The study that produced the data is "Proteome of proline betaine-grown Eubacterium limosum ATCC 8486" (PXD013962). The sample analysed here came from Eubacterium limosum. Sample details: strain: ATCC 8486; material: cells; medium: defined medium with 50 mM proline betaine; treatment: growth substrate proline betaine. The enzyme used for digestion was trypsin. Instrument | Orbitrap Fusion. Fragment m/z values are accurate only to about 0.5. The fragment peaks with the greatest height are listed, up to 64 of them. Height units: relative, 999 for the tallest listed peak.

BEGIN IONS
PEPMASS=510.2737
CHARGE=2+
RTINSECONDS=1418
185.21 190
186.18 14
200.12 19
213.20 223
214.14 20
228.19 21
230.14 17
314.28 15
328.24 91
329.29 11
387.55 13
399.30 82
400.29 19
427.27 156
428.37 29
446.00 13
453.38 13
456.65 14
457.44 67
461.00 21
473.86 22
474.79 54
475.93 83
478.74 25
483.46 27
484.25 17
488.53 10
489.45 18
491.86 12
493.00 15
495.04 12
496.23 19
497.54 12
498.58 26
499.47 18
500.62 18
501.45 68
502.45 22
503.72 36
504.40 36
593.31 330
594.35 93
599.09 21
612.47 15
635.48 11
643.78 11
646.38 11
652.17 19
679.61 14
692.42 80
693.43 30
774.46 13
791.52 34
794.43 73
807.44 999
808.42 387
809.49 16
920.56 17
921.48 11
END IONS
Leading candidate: VIDVPGYEK
Confidence: 99%
Formula: C47H74N10O15; Calculated monoisotopic mass: 1018.5335 Da; Error: -0.7 ppm; Matched intensity: 73%; Bond coverage: 4 of 8; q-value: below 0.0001; Neutral mass: 1018.533 Da; Stretches of unproven order: P5-K9
Annotated peaks: 185.21 -> a2, 213.20 -> b2, 328.24 -> b3, 399.30 -> a4, 427.27 -> b4, 428.37 -> b4 isotope, 461.00 -> y8++, 501.45 -> precursor-H2O++, 593.31 -> y5, 594.35 -> y5 isotope, 692.42 -> y6, 693.43 -> y6 isotope, 807.44 -> y7, 808.42 -> y7 isotope